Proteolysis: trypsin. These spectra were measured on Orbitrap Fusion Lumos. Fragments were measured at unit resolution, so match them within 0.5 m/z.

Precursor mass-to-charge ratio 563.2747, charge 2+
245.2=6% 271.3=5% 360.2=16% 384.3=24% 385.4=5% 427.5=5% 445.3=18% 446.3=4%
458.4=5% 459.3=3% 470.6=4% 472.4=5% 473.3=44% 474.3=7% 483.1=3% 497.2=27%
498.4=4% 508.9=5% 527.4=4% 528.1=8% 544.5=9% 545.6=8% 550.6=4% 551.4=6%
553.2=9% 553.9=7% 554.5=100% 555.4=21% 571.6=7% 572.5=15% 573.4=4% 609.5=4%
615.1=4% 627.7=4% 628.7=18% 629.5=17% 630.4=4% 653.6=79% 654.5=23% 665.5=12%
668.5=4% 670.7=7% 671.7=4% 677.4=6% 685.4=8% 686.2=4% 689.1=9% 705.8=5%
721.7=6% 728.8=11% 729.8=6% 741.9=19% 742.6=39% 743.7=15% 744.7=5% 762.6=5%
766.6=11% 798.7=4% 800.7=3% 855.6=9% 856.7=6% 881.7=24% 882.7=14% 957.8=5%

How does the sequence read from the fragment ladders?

The 2+ precursor ion, m/z 563.2747, has neutral mass 1124.535 Da.

y series from the C-terminal end, starting value H2O + H+ (19.018):
y2 271.3: +252.3 = perhaps D + H (order unknown)
y3 384.3: +113.0 = L/I
y? 653.6: +269.3 = perhaps L/I + R (order unknown)
y? 766.6: +113.0 = L/I
y? 881.7: +115.1 = D
Step from the last y ion to MH+: 243.8 = perhaps D + E, or F + P, or L/I + M, or M(+15.99) + P (order unknown)

We read the b series from the N-terminus, starting from a proton (1.007):
b2 245.2: +244.2 = perhaps D + E, or F + P, or L/I + M, or M(+15.99) + P (order unknown)
b3 360.2: +115.0 = D
b4 473.3: +113.1 = L/I
b5 572.5: +99.2 = V
b6 629.5: +57.0 = G
b7 742.6: +113.1 = L/I
b8 855.6: +113.0 = L/I
Interval from the last b ion to the full peptide (MH+ less H2O): 251.9 = perhaps D + H (order unknown)

What the steps support is (244.2 Da)DLVGLL(252.3 Da); they leave the rest open. L = Leu or Ile.

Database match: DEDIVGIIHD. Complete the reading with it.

Gap 244.2 -> DE (244.070)
Gap 252.3 -> HD (252.086)
Whole peptide: calculated 1124.535 Da, measured 1124.535.

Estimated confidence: very high, 99%
What each peak is:
- b2, 245.2
- y2, 271.3
- b3, 360.2
- y3, 384.3
- y3 iso1, 385.4
- a4, 445.3
- b4, 473.3
- b4 iso1, 474.3
- b9(2+) or y9-H2O(2+), 497.2
- a5, 544.5
- b5, 572.5
- b5 iso1, 573.4
- b6, 629.5
- b6 iso1, 630.4
- y6, 653.6
- y6 iso1, 654.5
- b7, 742.6
- b7 iso1, 743.7
- y7, 766.6
- b8, 855.6
- b8 iso1, 856.7
- y8, 881.7
- y8 iso1, 882.7